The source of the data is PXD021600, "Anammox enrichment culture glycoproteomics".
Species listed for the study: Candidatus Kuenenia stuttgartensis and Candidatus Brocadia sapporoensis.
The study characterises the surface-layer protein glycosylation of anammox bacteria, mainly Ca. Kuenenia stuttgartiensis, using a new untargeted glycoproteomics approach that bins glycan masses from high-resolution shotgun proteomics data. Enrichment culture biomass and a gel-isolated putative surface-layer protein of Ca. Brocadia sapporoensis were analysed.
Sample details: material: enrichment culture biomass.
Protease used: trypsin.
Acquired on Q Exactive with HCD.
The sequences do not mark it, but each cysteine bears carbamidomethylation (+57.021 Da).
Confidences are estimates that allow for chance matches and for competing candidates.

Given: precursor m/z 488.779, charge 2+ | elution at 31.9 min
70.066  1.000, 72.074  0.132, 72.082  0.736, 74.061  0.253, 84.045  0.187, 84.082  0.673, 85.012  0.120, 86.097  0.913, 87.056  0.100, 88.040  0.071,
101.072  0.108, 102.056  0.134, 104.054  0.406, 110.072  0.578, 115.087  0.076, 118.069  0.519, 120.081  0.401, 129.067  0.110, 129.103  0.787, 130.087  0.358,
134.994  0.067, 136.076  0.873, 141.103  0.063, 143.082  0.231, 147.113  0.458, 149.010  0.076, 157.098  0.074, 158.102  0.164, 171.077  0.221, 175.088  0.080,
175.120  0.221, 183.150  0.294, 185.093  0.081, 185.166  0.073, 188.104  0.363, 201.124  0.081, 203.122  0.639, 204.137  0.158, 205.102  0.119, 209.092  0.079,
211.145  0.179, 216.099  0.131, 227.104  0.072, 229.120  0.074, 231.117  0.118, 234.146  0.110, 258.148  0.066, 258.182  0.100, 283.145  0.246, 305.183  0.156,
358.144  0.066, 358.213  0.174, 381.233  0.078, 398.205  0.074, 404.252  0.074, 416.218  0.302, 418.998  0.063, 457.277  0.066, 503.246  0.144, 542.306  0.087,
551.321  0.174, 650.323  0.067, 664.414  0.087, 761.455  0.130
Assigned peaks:
| m/z | ion |
|---|---|
| 147.113 | y1 |
| 234.146 | y2 |
| 305.183 | y3 |
| 404.252 | y4 |
| 551.321 | y5 |
| 761.455 | y7 |
| 381.233 | y7^2 |
| 216.099 | b2 |
| 129.103 | y1-H2O |
| 130.087 | y1-NH3 |
| 87.056 | a1 |
| 188.104 | a2 |
| 258.148 | VAS internal |
| 358.213 | PIF internal |
| 70.066 | immonium P |
| 72.082 | immonium V |
| 74.061 | immonium T |
| 84.082 | immonium K-NH3 |
| 86.097 | immonium L/I |
| 120.081 | immonium F |
Best match: NTPIFVASK
Certainty: 99%
Modifications: none; Calculated monoisotopic mass: 975.5389 Da; Bonds covered: 6 of 8; Neutral mass: 975.543 Da